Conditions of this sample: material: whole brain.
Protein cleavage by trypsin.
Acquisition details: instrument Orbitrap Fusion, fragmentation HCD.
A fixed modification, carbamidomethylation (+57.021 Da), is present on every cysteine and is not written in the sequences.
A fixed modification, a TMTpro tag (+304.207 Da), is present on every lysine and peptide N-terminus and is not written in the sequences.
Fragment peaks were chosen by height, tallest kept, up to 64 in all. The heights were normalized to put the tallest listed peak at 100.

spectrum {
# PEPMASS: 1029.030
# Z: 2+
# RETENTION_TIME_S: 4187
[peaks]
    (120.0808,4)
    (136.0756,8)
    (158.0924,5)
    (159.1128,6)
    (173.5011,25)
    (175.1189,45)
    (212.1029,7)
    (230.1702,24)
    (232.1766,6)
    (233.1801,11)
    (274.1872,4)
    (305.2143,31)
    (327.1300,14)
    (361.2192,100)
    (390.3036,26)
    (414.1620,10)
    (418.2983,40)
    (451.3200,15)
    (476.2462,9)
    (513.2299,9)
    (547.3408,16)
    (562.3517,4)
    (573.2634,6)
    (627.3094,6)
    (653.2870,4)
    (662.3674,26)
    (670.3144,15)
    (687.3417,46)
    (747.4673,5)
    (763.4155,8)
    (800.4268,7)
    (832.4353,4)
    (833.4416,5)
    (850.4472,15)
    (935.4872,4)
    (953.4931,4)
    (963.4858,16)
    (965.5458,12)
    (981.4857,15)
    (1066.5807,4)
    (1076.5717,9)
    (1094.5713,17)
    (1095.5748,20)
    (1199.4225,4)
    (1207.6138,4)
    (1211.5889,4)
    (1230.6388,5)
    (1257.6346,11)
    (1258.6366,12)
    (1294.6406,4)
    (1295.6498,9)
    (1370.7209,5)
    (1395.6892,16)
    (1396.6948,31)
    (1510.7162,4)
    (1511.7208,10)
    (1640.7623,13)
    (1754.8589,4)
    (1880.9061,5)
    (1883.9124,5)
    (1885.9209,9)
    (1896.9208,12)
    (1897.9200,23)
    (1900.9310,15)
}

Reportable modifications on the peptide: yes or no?
No modifications to list.

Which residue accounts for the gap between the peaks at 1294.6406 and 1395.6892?
They sit 101.0486 apart, and that matches threonine (T) (residue mass 101.0477).

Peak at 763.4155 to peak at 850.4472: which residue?
The separation is 87.0317, consistent with serine (S) at residue mass 87.0320.

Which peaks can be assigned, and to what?
175.12: y1
274.19: y2
361.22: y3
476.25: y4
687.34: y6
800.43: y7
963.49: y8
1076.57: y9
1207.61: y10
1294.64: y11
1395.69: y12
1510.72: y13
418.30: b1
547.34: b2
662.37: b3
763.42: b4
850.45: b5
981.49: b6
1094.57: b7
1257.63: b8
1370.72: b9
158.09: y1-NH3
573.26: y5-NH3
670.31: y6-NH3
832.44: b5-H2O
390.30: a1
953.49: a6
1066.58: a7
212.10: internal-PN
327.13: internal-PND
414.16: internal-PNDS
513.23: internal-PNDSV
136.08: imm Y
305.21: tag ion
1095.57: b7+i
1258.64: b8+i

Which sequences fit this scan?
IEDTSMIYIPNDSVR
Confidence: confident, 99%

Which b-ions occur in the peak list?
b1, b2, b3, b4, b5, b6, b7, b8 and b9.